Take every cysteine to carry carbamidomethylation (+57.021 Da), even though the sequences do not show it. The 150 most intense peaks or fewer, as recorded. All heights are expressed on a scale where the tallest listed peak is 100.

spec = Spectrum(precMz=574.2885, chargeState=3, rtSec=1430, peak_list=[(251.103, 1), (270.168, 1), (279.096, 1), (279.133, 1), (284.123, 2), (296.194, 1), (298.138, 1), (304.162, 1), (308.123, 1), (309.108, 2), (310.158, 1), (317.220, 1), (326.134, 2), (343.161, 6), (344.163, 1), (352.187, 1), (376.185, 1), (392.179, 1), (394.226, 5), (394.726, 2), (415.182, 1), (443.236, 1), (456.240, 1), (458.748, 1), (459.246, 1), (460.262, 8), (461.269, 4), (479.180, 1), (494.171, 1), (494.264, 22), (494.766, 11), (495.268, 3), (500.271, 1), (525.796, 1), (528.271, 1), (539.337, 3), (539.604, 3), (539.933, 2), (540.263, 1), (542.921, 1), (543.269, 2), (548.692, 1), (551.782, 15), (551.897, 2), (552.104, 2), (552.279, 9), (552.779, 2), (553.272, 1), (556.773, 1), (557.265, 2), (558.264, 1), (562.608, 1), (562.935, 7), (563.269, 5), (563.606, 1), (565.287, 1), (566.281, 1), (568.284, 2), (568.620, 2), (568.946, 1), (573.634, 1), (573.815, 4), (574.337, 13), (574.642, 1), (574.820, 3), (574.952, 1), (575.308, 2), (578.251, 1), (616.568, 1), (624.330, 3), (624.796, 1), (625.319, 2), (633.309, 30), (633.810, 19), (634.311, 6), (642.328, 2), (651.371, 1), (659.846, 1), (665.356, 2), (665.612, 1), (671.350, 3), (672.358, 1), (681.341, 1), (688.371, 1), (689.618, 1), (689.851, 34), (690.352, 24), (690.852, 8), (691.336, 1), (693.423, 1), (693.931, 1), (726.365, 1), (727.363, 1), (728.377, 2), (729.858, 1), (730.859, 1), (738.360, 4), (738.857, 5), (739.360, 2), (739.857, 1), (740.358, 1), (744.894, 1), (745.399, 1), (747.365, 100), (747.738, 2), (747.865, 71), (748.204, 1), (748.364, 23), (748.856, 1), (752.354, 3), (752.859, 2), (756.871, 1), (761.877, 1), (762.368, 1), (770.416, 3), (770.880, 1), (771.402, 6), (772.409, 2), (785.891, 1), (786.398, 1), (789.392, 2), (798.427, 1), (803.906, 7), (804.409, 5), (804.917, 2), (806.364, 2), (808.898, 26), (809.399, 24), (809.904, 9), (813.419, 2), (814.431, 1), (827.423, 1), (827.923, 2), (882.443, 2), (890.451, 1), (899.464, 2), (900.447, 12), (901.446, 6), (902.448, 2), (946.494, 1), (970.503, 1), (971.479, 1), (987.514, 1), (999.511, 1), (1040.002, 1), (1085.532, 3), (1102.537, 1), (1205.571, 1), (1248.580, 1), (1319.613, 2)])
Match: NLDLYDAEVIDRER, 0.99
Chemical formula: C73H117N21O27
Error: +0.5 ppm
Bonds covered: 11 of 13
Protein: Immunity MXAN-0049 protein domain-containing protein (MXAN_2099, Q1DAJ6)
Residues: 50-63
Species: Myxococcus xanthus
Annotation: y12++ = 747.365 | y12++ iso1 = 747.865 | y11++ = 689.851 | y10++ = 633.309 | y11++ iso1 = 690.352 | y12++ iso2 = 748.364 | y8++ = 494.264 | y10++ iso1 = 633.810 | y9++ = 551.782 | y8++ iso1 = 494.766 | y9++ iso1 = 552.279 | y3 = 460.262 | y11++ iso2 = 690.852 | y13++ = 803.906 | b3 = 343.161 | y10++ iso2 = 634.311 | y12-NH3++ = 738.857 | y13++ iso1 = 804.409 | y6++ = 394.226 | y12-H2O++ = 738.360 | y5-NH3 = 671.350 | y8++ iso2 = 495.268 | y6-NH3 = 770.416 | y12-NH3++ iso1 = 739.360 | y13++ iso2 = 804.917 | y9++ iso2 = 552.779 | precursor-H2O+++ iso1 = 568.620 | y6++ iso1 = 394.726 | precursor-H2O+++ = 568.284 | y9-NH3++ = 543.269 | b3-NH3 = 326.134 | y7-NH3 = 899.464 | y11-NH3++ = 681.341 | y2 = 304.162 | y10-NH3 = 1248.580 | y12-NH3++ iso2 = 739.857 | int. YD = 279.096 | y5 = 688.371 | y8-NH3 = 970.503 | y12-NH3++ iso3 = 740.358 | y10-NH3++ = 624.796 | int. YDAE = 479.180 | b3 iso1 = 344.163 | y7++ iso1 = 459.246 | b4 = 456.240 | y8 = 987.514 | y7++ = 458.748 | int. YD-CO = 251.103 | int. DLY = 392.179 | int. DAEV = 415.182 | y3-NH3 = 443.236 | y5-NH3 iso1 = 672.358
Probable co-eluting peptide: FVEFYGSGLK, 2+, precursor 573.79. Ions: y3 = 317.220 | b3 = 376.185 | y5 = 461.269 | y6 = 624.330 | y7 = 771.402 | y8 = 900.447 | y9 = 999.511

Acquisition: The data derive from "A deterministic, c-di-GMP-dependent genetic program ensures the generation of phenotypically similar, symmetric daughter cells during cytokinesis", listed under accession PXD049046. Taxonomy: Myxococcus xanthus. Conditions of this sample: material: cells; treatment: biotin 100 µM and cephalexin 35 µg/ml; time: 4 h; medium: 1% CTT liquid medium; extract: streptavidin enrichment of biotinylated proteins, on-bead tryptic digest. enzyme=trypsin. Fragmentation was carried out by HCD, with Orbitrap Exploris 480 as the instrument.